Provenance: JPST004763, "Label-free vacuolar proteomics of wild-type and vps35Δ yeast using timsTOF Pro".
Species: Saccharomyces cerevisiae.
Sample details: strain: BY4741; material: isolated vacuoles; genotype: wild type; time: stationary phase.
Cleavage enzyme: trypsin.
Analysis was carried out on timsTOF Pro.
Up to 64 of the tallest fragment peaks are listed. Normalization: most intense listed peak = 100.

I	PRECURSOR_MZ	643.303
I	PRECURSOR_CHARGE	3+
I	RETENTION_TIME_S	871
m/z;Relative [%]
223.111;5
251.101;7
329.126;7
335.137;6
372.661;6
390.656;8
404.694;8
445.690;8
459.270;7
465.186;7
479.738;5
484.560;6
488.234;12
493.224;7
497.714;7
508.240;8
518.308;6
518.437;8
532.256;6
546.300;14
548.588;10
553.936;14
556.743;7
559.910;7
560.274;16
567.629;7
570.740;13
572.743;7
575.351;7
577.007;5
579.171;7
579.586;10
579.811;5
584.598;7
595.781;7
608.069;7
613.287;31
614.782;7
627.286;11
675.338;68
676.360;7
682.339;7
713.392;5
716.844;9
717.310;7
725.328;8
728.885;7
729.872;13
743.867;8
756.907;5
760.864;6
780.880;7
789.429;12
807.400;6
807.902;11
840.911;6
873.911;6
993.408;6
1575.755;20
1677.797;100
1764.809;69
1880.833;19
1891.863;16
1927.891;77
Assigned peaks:
y4: 459.270
y5 +S: 546.300
y6 +E: 675.338
y12 2+: 716.844
y15 +TGS: 1677.797
y16 +S: 1764.809
b2 +YS: 251.101
b7 2+: 390.656
b9 +VN: 993.408
b10 2+ +F: 570.740
b11 2+ +I: 627.286
y16-H2O 2+: 873.911
a2: 223.111
parent: 1927.891
Call: YSTGSM[Oxidation]HVNFIESAVNR (confidence 0.99)
Modifications: oxidation on M6 | Elemental formula: C82H126N24O28S | Theoretical neutral mass: 1926.8894 Da | Protein: Intermembrane lipid transfer protein VPS13 (VPS13, Q07878) | Location: 1162-1178 | Neutral mass: 1926.887 Da